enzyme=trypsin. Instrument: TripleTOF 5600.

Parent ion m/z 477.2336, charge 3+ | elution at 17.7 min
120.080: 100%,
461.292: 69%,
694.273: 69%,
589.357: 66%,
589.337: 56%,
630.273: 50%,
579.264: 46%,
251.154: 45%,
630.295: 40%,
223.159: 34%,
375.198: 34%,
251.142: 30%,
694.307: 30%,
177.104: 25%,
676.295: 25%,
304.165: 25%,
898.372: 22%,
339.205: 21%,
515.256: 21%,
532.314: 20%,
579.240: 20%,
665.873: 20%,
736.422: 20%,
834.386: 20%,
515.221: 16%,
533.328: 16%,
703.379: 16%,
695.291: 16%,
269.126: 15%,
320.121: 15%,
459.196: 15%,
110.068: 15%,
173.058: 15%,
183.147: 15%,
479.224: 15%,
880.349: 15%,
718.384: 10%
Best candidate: HLPLAGFDGM(ox)AER, 99%
Molecular formula: C62H96N18O19S | Monoisotopic mass: 1428.6820 Da | Explained intensity: 56% | Backbone bonds with an ion: 8 of 12 | Stretches of unproven order: H1-L2, P3-L4, G9-M10, E12-R13
Ions assigned: Imm-F 120.080, internal DG 173.058, a2 223.159, b2 251.154, y2 304.165, internal PLAG 339.205, y3 375.198, b4 461.292, y5-CH4SO 515.256, b5 532.314, y5 579.264, b6 589.337, y6 694.273, b7 736.422, y8-H2O 880.349, y8 898.372